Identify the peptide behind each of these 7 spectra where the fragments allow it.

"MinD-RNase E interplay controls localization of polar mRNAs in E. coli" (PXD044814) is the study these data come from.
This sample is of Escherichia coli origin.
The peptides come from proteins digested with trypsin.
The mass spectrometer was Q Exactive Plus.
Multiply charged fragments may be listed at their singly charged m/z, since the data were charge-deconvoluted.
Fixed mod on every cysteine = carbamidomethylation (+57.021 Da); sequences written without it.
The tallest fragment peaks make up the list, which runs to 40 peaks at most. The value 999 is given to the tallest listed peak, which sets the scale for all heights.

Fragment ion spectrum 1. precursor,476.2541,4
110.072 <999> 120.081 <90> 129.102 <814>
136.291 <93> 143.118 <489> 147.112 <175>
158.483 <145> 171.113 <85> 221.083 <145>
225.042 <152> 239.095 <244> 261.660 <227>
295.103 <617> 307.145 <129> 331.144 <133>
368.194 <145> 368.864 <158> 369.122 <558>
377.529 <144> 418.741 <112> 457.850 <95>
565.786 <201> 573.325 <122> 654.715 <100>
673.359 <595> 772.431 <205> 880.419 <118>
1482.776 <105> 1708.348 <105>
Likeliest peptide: GLKGGHSGGEIHVGLGNANK
How sure: 0.90
Not ruled out: none close
Calculated mass: 1900.9868 Da | Mass error: +0.3 ppm | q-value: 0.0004 | Precursor neutral mass: 1900.987 Da
Fragment ions: H immonium (110.072) | y1-H2O (129.102) | y7 (673.359) | a2 (143.118) | y8 (772.431) | b12^2 (565.786) | y1 (147.112) | b12^3 (377.529) | b10 (880.419) | b2 (171.113)

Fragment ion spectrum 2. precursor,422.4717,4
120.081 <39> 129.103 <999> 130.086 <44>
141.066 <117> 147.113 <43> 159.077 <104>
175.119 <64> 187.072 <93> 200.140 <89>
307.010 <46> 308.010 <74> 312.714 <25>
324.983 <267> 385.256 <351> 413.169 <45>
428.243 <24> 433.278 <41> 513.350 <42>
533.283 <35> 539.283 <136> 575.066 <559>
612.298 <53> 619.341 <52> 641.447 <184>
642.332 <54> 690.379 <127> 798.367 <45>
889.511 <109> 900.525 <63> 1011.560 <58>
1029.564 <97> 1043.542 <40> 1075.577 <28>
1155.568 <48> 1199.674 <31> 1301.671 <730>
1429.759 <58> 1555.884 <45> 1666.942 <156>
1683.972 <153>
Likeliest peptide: ADAKPEADAKAADSAKK
How sure: 0.99
Not ruled out: none close
Calculated mass: 1685.8584 Da | Mass error: -0.4 ppm | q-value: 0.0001 | Precursor neutral mass: 1685.858 Da
Fragment ions: y1-H2O (129.103) | y13 (1301.671) | y16^3 (539.283) | y7 (690.379) | y9 (889.511) | a2 (159.077) | b2 (187.072) | y14 (1429.759) | y13-H2O^2 (642.332) | b6 (612.298) | y6 (619.341) | internal-PEAD (413.169) | b8 (798.367) | y1-NH3 (130.086) | y1 (147.113) | y4 (433.278) | y11 (1075.577)

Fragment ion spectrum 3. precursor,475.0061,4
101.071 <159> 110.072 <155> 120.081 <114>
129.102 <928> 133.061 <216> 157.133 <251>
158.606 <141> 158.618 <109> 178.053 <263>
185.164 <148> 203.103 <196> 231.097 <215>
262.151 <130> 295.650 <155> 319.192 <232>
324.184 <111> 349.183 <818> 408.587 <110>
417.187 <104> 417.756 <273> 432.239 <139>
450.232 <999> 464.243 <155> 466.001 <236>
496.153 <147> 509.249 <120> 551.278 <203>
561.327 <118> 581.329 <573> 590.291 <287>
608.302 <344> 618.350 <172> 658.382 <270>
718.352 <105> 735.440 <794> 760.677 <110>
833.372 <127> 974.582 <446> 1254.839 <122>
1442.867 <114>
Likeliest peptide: TEKKYIVALDQGTTSSR
How sure: 0.90
Not ruled out: none close
Calculated mass: 1895.9953 Da | Mass error: +0.0 ppm | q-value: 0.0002 | Precursor neutral mass: 1895.995 Da
Fragment ions: y4 (450.232) | y3 (349.183) | b10^2 (581.329) | y6 (608.302) | y6-H2O (590.291) | b2 (231.097) | y5 (551.278) | a2 (203.103) | Q immonium (101.071) | y6-H2O^2 (295.650) | y2 (262.151) | y8-H2O (833.372) | y10-H2O^2 (509.249) | y7-H2O (718.352) | y8-H2O^2 (417.187)

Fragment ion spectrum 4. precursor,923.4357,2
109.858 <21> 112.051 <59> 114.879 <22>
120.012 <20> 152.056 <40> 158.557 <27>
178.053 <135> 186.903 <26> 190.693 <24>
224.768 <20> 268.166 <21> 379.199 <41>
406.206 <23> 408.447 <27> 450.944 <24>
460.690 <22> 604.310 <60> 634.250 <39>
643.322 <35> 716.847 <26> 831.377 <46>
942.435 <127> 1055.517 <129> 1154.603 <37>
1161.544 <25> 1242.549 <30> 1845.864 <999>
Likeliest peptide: LATCDMVISHNPQMTK
How sure: 0.90
Not ruled out: none close
Calculated mass: 1844.8583 Da | Mass error: -0.8 ppm | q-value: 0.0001 | Precursor neutral mass: 1844.857 Da
Fragment ions: p (1845.864) | y9 (1055.517) | y8 (942.435) | y5 (604.310) | y14^2 (831.377) | y3 (379.199) | y10 (1154.603) | y11^2 (643.322) | b11 (1242.549) | b3-H2O (268.166)

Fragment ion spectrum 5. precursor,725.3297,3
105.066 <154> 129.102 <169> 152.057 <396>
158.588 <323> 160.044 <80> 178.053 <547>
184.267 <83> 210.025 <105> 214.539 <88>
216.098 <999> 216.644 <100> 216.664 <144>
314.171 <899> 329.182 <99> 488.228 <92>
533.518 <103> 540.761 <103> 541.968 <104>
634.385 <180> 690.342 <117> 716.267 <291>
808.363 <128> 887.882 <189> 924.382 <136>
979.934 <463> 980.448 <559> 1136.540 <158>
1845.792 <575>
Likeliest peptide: SQLACGNLAHGFAACQPEDK
How sure: 0.60
Not ruled out: none close
Precursor neutral mass: 2172.967 Da
Fragment ions: b2 (216.098) | y17 (1845.792) | y18^2 (979.934) | y16^2 (887.882) | y1-H2O (129.102) | b3 (329.182) | y4 (488.228)

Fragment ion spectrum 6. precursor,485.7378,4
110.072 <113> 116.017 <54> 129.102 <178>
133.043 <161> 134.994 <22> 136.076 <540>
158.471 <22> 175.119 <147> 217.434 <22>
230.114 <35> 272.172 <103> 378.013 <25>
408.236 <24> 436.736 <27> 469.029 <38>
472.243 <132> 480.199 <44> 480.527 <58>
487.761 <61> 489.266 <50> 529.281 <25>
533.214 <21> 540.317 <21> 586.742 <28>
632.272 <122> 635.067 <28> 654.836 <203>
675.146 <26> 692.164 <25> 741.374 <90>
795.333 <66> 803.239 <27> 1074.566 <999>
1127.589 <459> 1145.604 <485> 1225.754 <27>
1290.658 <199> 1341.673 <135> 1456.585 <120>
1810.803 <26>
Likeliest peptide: KDDICYATTNRQEAVR
How sure: 0.90
Not ruled out: none close
Calculated mass: 1938.9218 Da | Mass error: +0.2 ppm | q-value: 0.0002 | Precursor neutral mass: 1938.922 Da
Fragment ions: y9 (1074.566) | Y immonium (136.076) | y10 (1145.604) | y10-H2O (1127.589) | y11^2 (654.836) | y11-H2O (1290.658) | C(cam) immonium (133.043) | y1 (175.119) | b4 (472.243) | b5 (632.272) | b6 (795.333) | y7^2 (436.736)

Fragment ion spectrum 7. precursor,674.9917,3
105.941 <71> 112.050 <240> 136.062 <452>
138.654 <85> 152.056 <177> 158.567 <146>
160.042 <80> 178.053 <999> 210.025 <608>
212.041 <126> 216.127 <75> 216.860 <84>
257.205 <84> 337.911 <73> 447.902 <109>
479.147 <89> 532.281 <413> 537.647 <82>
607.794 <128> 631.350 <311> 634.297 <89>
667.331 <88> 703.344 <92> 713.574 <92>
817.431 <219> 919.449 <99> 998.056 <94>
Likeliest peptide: DEDKLHAPDNAWVQQTR
How sure: 0.90
Not ruled out: none close
Calculated mass: 2021.9555 Da | Mass error: -1.1 ppm | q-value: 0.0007 | Precursor neutral mass: 2021.953 Da
Fragment ions: y4 (532.281) | y5 (631.350) | y6 (817.431) | y10^2 (607.794) | y12-NH3^2 (703.344)